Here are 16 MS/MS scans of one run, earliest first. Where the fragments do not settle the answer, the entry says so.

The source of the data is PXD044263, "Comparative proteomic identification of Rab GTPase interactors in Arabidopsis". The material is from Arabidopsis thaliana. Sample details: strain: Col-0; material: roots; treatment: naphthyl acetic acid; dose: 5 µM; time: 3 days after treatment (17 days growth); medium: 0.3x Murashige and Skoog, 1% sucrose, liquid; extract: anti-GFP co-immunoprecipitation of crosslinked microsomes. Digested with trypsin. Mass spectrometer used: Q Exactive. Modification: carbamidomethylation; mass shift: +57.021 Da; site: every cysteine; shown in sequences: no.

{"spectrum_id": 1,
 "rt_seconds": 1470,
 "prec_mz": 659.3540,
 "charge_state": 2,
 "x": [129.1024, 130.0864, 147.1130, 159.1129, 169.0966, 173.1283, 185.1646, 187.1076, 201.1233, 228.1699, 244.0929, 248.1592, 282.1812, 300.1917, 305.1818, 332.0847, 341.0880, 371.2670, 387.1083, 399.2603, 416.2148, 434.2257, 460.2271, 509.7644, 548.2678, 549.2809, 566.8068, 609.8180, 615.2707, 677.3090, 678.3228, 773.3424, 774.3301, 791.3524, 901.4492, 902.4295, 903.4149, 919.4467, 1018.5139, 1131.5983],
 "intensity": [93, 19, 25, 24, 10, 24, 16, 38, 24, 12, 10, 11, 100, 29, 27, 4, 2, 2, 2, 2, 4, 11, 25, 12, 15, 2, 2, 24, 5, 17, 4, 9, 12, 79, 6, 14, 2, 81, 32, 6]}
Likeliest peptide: VSLVKNENEGTK (confidence 0.99)
Fragment matches: y1-H2O (129.10), y1-NH3 (130.09), y1 (147.11), a2 (159.11), b2-H2O (169.10), int SL-CO (173.13), b2 (187.11), int SL (201.12), int VK (228.17), int NE (244.09), y2 (248.16), b3-H2O (282.18), b3 (300.19), y3 (305.18), a4 (371.27), b4 (399.26), y4-H2O (416.21), y4 (434.23), y8++ (460.23), y9++ (509.76), y5 (548.27), y11++ (609.82), y6 (677.31), y7-H2O (773.34), y7-NH3 (774.33), y7 (791.35), y8-NH3 (902.43), y8 (919.45), y9 (1018.51), y10 (1131.60)

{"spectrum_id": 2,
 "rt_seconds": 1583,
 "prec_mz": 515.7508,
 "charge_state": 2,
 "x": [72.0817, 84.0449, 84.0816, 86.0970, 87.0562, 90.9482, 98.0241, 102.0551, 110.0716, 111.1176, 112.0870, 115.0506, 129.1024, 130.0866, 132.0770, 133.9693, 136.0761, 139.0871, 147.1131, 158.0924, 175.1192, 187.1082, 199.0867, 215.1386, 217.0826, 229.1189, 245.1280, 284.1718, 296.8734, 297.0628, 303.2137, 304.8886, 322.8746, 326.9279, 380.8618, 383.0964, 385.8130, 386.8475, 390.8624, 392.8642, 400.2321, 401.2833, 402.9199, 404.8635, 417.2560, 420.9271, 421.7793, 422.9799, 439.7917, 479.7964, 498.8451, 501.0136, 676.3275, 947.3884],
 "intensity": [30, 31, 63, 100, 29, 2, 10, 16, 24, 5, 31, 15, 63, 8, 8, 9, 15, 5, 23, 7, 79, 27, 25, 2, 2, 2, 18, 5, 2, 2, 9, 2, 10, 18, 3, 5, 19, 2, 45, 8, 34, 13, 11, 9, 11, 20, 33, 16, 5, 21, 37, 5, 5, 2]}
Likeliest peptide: none found

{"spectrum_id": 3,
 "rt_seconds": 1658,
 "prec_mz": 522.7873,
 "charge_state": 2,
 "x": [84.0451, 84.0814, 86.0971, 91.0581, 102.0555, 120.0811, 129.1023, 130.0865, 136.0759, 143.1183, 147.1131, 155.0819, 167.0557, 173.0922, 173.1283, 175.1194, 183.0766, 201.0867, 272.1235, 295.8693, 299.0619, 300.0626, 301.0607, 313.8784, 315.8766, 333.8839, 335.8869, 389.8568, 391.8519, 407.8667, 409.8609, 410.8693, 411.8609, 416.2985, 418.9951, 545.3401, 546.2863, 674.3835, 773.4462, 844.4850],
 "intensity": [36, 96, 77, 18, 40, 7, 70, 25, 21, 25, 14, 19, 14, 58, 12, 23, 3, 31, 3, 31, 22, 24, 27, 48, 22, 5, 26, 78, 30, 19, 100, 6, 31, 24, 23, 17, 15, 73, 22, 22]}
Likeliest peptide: EAAVEELRK (confidence 0.95)
Fragment matches: imm E-H2O (84.05), imm K-NH3 (84.08), imm L/I (86.10), a1 (102.06), y1-H2O (129.10), y1-NH3 (130.09), y1 (147.11), a2 (173.09), b2-H2O (183.08), b2 (201.09), b3 (272.12), y3 (416.30), y4 (545.34), y5 (674.38), y6 (773.45), y7 (844.49)

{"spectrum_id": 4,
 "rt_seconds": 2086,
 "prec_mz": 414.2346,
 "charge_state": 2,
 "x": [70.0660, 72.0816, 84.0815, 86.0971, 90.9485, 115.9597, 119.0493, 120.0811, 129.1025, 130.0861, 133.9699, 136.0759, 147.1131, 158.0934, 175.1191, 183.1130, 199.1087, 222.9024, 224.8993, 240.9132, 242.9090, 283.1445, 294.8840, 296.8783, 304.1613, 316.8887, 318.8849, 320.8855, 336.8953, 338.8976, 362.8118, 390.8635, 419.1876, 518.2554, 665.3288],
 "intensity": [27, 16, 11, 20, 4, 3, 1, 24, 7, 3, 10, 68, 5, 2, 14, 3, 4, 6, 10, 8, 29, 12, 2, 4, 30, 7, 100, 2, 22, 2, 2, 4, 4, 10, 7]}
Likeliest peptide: none found

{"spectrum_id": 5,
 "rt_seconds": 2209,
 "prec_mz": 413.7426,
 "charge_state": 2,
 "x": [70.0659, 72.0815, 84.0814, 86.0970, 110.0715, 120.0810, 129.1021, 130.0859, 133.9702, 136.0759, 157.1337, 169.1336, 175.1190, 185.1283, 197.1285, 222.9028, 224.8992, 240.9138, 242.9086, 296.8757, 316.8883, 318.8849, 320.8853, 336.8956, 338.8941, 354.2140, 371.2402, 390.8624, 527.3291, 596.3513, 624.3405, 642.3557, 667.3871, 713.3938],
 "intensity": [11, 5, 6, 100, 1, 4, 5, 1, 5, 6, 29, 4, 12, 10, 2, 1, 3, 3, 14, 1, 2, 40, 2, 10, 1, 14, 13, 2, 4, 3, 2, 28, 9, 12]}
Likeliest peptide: unidentified

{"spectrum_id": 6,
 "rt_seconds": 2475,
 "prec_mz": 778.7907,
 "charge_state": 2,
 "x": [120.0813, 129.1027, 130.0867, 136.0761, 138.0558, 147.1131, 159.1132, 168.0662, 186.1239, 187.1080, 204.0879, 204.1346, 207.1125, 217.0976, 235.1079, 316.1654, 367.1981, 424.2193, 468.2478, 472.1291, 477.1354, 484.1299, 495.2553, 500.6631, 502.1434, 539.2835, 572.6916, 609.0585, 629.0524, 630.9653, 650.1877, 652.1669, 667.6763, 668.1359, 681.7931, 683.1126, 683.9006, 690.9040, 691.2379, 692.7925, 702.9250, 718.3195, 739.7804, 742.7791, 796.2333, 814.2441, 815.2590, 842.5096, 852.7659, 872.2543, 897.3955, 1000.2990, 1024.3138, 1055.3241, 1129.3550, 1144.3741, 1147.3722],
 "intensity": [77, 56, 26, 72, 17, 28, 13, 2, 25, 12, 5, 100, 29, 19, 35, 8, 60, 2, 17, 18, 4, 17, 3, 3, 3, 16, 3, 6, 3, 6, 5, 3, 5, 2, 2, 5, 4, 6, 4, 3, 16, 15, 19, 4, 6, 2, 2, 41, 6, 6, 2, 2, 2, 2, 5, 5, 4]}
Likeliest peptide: unassigned

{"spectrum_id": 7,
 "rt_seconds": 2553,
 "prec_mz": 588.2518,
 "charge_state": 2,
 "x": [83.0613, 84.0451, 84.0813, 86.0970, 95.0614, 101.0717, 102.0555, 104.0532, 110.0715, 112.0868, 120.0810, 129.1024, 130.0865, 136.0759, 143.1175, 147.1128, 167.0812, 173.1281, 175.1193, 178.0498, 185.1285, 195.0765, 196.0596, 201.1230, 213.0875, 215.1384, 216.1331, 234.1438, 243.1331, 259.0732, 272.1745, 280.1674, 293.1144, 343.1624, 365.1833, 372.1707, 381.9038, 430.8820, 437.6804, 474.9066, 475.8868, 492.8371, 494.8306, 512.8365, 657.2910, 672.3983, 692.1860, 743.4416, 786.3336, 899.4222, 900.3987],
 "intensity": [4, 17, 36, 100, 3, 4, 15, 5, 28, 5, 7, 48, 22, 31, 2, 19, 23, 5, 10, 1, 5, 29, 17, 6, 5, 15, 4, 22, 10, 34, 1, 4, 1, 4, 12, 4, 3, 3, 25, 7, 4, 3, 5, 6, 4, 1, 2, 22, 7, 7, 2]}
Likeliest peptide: EM(ox)LEEYMSK (confidence 0.99)
Fragment matches: imm E-H2O (84.05), imm K-NH3 (84.08), imm L/I (86.10), a1 (102.06), imm M (104.05), y1-H2O (129.10), y1-NH3 (130.09), imm Y (136.08), y1 (147.11), b2-CH4SO (213.09), int LE-CO (215.14), y2-H2O (216.13), y2 (234.14), int LE (243.13), b2-H2O (259.07), int EY (293.11), y3 (365.18), y5 (657.29), y6 (786.33), y7 (899.42)

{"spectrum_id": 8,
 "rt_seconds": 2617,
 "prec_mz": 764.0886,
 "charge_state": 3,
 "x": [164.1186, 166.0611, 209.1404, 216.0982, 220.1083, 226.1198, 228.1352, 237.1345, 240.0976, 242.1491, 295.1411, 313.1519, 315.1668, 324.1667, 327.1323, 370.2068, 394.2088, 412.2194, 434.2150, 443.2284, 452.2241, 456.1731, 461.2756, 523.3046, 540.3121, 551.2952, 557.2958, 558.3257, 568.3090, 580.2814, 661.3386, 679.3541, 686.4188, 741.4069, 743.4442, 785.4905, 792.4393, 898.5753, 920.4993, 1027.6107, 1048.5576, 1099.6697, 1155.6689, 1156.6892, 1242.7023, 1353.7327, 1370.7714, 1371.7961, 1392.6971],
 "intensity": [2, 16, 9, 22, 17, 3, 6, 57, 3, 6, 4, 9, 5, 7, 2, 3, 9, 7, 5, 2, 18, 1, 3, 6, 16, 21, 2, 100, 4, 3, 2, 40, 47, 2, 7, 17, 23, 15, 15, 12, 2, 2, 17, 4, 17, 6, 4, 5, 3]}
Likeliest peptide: unidentified

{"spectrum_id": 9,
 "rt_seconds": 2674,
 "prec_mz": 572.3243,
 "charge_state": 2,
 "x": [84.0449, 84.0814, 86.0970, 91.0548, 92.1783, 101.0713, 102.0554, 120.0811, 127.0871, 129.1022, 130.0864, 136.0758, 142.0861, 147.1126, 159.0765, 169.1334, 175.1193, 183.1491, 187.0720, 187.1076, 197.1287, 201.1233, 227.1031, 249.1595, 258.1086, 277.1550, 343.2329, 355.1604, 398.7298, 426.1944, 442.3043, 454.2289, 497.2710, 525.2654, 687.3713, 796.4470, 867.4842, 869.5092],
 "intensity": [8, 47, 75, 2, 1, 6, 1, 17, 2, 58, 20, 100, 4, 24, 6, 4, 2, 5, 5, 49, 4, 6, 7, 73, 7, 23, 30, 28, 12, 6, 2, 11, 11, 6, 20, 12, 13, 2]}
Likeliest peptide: YIAPEQVPVK (confidence 0.75)
Fragment matches: imm E-H2O (84.04), imm K-NH3 (84.08), imm L/I (86.10), imm Q (101.07), imm E (102.06), y1-H2O (129.10), y1-NH3 (130.09), imm Y (136.08), y1 (147.11), int VP-CO (169.13), int VP (197.13), int PE (227.10), a2 (249.16), int EQ (258.11), b2 (277.16), y3 (343.23), int PEQ (355.16), y7++ (398.73), int APEQ (426.19), y4 (442.30), int PEQV (454.23), y7 (796.45), y8 (867.48)

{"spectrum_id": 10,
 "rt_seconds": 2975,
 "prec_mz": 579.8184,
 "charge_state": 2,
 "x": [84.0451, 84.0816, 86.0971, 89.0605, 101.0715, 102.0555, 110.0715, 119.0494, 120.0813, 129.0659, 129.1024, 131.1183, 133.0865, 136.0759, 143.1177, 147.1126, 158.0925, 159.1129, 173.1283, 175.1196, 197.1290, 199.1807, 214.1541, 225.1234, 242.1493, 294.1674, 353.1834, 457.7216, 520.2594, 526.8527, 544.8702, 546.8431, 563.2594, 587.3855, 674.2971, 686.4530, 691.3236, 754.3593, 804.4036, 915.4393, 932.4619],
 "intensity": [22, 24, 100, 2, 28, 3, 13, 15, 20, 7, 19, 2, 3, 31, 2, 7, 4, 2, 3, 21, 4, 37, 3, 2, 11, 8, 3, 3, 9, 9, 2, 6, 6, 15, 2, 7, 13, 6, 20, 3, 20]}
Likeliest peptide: none found

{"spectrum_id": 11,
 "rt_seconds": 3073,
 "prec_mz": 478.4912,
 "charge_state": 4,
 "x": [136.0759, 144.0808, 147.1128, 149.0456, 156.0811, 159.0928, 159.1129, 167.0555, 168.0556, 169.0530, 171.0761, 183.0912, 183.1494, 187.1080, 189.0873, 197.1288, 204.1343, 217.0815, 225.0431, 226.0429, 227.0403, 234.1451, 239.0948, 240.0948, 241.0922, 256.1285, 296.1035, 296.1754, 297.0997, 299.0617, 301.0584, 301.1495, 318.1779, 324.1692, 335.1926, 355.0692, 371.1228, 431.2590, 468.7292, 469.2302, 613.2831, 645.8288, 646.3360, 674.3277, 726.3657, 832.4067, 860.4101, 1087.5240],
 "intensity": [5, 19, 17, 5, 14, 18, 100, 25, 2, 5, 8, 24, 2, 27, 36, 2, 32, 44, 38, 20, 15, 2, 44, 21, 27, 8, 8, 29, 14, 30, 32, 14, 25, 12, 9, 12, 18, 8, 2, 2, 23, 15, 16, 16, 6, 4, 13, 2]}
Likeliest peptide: none found

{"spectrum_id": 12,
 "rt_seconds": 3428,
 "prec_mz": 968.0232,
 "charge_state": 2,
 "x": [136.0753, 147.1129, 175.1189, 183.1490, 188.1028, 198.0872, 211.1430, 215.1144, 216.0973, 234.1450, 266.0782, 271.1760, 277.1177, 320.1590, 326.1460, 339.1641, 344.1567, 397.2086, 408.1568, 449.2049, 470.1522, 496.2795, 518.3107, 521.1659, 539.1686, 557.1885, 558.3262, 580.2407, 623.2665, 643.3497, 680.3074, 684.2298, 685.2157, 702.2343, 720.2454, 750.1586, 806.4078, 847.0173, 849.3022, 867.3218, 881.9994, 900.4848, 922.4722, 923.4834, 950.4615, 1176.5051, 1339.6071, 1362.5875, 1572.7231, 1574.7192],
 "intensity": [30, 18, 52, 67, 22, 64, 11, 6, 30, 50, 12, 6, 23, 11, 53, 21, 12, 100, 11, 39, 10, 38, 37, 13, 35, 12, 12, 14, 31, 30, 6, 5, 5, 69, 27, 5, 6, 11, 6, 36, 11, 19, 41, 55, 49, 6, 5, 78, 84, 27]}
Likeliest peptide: no confident match

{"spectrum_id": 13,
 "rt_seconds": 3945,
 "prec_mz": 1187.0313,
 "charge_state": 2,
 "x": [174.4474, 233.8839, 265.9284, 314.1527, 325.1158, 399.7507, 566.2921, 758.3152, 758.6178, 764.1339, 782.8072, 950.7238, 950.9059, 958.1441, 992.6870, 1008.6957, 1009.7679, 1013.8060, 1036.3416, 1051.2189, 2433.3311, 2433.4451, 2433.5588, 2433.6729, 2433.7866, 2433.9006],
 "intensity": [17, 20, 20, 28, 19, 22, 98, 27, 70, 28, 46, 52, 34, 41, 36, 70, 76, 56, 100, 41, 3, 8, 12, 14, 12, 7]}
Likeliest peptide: no peptide assigned

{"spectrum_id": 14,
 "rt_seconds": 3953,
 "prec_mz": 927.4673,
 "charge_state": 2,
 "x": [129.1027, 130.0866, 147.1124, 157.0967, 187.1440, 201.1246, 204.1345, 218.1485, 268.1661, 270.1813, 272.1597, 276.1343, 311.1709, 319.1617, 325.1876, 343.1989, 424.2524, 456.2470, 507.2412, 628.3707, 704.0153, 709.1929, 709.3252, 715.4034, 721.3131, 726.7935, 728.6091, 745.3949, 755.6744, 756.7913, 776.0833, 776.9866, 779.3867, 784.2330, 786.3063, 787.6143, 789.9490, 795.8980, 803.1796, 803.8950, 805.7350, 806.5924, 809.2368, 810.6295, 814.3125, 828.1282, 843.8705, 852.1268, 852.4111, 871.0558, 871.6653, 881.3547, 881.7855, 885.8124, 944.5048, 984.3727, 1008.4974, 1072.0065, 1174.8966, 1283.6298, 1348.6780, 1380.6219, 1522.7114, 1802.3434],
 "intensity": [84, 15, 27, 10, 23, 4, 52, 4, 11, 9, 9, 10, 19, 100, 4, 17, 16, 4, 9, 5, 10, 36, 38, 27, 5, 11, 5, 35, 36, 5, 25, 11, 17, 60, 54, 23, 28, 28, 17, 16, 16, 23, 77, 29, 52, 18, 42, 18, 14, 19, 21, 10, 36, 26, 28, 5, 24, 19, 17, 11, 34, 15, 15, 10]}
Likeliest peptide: ATIGVEFQTQSM(ox)LIDGK (confidence 0.90)
Fragment matches: y1-H2O (129.10), y1-NH3 (130.09), y1 (147.11), y2 (204.13), b3-H2O (268.17), y3 (319.16), b4-H2O (325.19), b4 (343.20), b5-H2O (424.25), y6-CH4SO (628.37), y7-CH4SO (715.40), y7 (779.39), y9-CH4SO (944.50), y9 (1008.50), y11 (1283.63), y12-CH4SO (1348.68)

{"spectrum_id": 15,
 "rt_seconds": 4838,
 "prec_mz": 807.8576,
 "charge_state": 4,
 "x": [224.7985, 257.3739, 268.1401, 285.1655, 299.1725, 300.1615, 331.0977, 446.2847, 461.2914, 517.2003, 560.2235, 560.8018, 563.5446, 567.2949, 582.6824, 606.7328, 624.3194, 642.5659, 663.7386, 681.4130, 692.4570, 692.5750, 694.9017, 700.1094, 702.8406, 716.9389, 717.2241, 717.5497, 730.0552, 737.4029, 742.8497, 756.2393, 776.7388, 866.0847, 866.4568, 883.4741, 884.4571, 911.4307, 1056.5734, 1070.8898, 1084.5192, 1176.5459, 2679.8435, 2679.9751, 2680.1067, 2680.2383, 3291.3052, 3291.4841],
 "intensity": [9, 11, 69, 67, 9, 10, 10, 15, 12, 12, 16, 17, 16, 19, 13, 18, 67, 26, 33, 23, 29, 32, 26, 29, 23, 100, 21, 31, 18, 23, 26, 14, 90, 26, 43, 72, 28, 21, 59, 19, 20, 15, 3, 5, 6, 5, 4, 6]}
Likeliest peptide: no confident match

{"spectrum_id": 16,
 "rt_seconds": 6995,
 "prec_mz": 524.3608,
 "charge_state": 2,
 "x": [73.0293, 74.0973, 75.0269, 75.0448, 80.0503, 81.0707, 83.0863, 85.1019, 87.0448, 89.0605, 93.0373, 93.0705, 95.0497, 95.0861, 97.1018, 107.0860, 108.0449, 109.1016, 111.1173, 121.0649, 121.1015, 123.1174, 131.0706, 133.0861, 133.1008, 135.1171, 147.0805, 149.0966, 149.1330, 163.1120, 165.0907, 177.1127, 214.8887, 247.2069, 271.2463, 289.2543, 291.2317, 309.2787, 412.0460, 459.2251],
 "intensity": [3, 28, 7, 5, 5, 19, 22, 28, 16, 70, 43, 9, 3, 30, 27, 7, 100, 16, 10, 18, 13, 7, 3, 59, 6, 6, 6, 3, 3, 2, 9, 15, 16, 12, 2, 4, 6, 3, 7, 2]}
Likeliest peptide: unknown